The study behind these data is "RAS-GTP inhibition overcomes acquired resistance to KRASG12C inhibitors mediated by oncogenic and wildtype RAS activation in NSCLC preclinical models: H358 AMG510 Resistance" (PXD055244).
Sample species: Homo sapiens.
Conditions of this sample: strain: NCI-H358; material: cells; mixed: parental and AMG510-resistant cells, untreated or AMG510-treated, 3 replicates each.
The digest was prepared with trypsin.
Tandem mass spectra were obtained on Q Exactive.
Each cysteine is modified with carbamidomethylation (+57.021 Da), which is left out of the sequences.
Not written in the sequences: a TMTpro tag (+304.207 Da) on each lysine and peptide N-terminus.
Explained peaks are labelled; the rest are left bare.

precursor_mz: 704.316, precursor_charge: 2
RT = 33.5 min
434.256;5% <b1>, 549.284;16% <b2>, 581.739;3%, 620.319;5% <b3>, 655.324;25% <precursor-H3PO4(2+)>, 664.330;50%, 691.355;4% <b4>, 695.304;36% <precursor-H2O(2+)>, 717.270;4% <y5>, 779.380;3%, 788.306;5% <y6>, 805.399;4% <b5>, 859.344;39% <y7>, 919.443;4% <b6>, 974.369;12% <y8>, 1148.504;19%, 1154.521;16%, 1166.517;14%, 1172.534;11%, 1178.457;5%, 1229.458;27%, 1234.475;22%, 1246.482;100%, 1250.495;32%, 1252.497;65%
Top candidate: EDAANNY(+79.97)AR
Probability correct: 0.99
Monoisotopic mass: 1406.6152 Da; Bonds covered: 6 of 8; Measured neutral mass: 1406.617 Da